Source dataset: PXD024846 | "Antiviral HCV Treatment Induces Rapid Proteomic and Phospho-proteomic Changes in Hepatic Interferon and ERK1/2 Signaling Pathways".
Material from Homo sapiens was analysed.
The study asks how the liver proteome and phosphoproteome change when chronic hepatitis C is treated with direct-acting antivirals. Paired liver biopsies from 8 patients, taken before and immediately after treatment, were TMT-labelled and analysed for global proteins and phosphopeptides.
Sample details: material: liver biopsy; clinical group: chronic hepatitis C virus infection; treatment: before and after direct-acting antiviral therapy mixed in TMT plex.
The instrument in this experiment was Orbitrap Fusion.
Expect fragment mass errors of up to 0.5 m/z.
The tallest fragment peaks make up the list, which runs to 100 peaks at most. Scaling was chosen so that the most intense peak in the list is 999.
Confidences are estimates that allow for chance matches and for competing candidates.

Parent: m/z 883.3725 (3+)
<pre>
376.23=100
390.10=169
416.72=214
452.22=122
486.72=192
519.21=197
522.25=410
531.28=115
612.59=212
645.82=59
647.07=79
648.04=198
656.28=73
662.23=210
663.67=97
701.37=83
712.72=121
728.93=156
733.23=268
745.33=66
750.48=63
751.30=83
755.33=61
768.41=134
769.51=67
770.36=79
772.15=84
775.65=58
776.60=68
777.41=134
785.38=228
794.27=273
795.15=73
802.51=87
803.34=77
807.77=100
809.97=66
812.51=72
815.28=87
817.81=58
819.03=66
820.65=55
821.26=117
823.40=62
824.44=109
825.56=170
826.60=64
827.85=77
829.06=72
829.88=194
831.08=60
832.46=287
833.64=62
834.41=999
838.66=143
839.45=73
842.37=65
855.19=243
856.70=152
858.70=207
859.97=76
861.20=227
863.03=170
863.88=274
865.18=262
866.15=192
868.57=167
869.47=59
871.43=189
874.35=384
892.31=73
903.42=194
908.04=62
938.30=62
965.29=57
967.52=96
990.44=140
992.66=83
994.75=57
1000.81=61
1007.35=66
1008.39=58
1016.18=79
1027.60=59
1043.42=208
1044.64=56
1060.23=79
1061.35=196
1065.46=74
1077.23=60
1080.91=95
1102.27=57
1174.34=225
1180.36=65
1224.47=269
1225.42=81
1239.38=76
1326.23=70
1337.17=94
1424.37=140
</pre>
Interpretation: (+229.16)-M(+15.99)WVAVASAYSYS(+79.97)DDEEETNR [0.80]; or (+229.16)-M(+15.99)WVAVASAYS(+79.97)YSDDEEETNR [0.20]
These differ only in where the modification sits.
Source protein: DENN domain-containing protein 4C (DENND4C, Q5VZ89)
Species: Homo sapiens
Identified fragments, taking the likeliest candidate: 390.10 y3, 519.21 y4, 648.04 y5, 656.28 b10++, 662.23 b3, 663.67 y11-H3PO4++, 712.72 y11++, 728.93 b11-H2O++, 733.23 b4, 745.33 y12-H3PO4++, 777.41 y6, 794.27 y12++, 824.44 y14-H3PO4++, 829.88 y13++ or b13-H3PO4++, 832.46 b5, 833.64 b5 iso1, 859.97 y15-H3PO4++, 874.35 y7-H2O, 892.31 y7, 903.42 b6, 990.44 b7, 1000.81 b15++, 1007.35 y8, 1043.42 y18++ or b8-H2O, 1061.35 b8, 1065.46 b16++, 1080.91 b17-H3PO4++, 1174.34 y9, 1180.36 b18++, 1224.47 b9, 1225.42 b9 iso1, 1239.38 y10-H3PO4, 1337.17 y10, 1424.37 y11